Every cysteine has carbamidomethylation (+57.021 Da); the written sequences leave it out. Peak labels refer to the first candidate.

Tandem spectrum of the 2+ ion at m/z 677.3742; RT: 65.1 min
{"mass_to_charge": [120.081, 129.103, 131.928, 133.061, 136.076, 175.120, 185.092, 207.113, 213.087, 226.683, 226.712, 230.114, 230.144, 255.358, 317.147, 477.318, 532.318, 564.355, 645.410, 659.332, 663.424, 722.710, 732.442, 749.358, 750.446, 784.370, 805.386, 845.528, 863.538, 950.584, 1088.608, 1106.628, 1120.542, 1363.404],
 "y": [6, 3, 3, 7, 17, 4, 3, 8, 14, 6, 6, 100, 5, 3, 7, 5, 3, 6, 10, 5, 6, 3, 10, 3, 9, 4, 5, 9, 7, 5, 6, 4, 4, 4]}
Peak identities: y1 (133.06); y2 (230.11); y3 (317.15); b4 (477.32); b5 (564.36); b6 (663.42); b7 (750.45); b8 (863.54); b9 (950.58); y2-NH3 (213.09); b6-H2O (645.41); b7-H2O (732.44); b8-H2O (845.53); b11-H2O (1106.63); int(SP) (185.09)
Top candidate: ILIHSVSLSSSPN 0.99
Precursor mass error: +2.9 ppm | Matched intensity: 67% | Backbone bonds with an ion: 9 of 12 | Termini: one end was not made by the enzyme | Order taken from the database: I1-H4

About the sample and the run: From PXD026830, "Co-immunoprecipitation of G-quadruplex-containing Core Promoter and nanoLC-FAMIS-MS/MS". The sample is from Homo sapiens. The sample: strain: HEK293T; material: nuclear extract; extract: pull-down with biotinylated G4-containing core promoter DNA; treatment: vehicle (DMSO). The protein sample was treated with trypsin for digestion. The measurements used Orbitrap Exploris 480 as the mass spectrometer and HCD for fragmentation.